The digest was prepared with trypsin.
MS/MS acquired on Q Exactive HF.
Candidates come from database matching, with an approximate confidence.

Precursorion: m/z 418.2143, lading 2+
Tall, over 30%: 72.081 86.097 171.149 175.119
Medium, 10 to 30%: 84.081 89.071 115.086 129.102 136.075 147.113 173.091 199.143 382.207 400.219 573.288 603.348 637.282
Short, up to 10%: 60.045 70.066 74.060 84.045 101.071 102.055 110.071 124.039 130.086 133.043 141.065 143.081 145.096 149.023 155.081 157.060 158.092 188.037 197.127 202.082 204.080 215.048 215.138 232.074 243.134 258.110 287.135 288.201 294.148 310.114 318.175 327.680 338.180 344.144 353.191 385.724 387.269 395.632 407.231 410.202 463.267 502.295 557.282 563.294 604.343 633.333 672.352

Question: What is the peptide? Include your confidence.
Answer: VVDDLM[Oxidation]K (prob. 95%)

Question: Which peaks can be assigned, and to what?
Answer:
V immonium: 72.081
K-NH3 immonium: 84.081
L/I immonium: 86.097
y1-H2O+: 129.102
y1-NH3+: 130.086
y1+: 147.113
a2+: 171.149
b2+: 199.143
y2+: 294.148
internal-DDL: 344.144
y3+: 407.231
y5-CH4SO+: 573.288
y5+: 637.282
y6-CH4SO+: 672.352

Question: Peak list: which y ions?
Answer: y1, y2, y3 and y5.

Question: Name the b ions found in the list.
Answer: b2.